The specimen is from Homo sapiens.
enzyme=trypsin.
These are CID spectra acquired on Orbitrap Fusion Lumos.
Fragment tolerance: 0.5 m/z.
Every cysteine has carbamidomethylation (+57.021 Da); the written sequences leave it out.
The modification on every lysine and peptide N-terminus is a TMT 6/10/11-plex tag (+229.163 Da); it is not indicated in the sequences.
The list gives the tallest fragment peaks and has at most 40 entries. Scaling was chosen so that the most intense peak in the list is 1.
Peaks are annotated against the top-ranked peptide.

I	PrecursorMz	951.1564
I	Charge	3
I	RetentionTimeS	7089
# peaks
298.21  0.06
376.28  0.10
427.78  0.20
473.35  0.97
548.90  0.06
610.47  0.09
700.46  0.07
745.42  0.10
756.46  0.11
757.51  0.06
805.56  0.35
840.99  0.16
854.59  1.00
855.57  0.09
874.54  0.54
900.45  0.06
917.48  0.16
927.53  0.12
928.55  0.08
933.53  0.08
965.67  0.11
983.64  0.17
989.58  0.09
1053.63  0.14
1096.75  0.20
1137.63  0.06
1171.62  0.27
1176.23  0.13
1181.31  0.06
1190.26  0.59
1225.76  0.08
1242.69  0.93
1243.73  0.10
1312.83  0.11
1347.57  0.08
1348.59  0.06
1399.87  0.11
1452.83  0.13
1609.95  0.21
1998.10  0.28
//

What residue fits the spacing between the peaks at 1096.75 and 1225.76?
Measured gap 129.01 versus residue mass 129.04: a match to glutamate (E).

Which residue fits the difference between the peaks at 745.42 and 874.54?
A difference of 129.12 is observed; it matches glutamate (E), residue mass 129.04.

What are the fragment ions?
376.28 (y1 +K) | 610.47 (y3 +HP) | 854.59 (y5 +PF) | 427.78 (y5 2+) | 983.64 (y6 +E) | 1096.75 (y7 +L) | 548.90 (y7 2+) | 1225.76 (y8 +E) | 1312.83 (y9 +S) | 1399.87 (y10 +S) | 700.46 (y10 2+) | 1609.95 (y12 +PL) | 805.56 (y12 2+) | 840.99 (y13 2+ +A) | 989.58 (y16 2+ +APE) | 745.42 (b5) | 874.54 (b6 +E) | 1171.62 (b9 +APE) | 1242.69 (b10 +A) | 1452.83 (b12 +PL) | 1998.10 (b17) | 965.67 (y6-H2O) | 927.53 (b7-H2O) | 917.48 (a7) | 473.35 (b2 or y2) | 1190.26 (b20 2+ or y20 2+) | 855.57 (y5 M+1) | 1243.73 (b10 M+1)

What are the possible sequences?
QDGSQEAPEAPLSSELEPFHPK (prob. 99%)

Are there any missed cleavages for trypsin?
No.

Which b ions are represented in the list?
b5, b6, b9, b10, b12 and b17.